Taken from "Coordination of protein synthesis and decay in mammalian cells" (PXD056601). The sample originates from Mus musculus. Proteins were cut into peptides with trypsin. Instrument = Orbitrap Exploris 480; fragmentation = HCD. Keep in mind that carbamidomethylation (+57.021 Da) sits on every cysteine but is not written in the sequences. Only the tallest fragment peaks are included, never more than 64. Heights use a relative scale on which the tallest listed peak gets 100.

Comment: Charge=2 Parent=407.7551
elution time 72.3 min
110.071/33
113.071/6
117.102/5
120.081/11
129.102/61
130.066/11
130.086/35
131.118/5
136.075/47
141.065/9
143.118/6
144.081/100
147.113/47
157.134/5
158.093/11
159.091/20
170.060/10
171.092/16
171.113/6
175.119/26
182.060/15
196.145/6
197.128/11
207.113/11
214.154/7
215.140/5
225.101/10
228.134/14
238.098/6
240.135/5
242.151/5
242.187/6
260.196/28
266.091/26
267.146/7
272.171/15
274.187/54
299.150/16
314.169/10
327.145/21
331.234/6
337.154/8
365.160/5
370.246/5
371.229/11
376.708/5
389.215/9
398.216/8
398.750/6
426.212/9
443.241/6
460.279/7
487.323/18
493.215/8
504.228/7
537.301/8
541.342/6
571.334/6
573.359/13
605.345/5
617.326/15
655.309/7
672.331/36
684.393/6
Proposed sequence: QILEALK (confidence 90%) or QLAIELK (confidence 5%)
The evidence is split between these peptides.
Molecular formula: C37H67N9O11; Calculated mass: 813.4960 Da; Precursor mass error: -0.4 ppm; Protein match: PX domain-containing protein kinase-like protein (Pxk, Q8BX57); Residues: 271-277; Species: Mus musculus; Neutral mass: 813.496 Da
Marked peaks under the best match: {"y(1)": 147.11, "y(2)": 260.20, "y(3)": 331.23, "y(4)": 460.28, "y(5)": 573.36, "b(2)": 242.15, "y(1)-H2O": 129.10, "y(1)-NH3": 130.09, "y(2)-H2O": 242.19, "b(5)-H2O": 537.30, "a(2)": 214.15, "parent-H2O^2+": 398.75}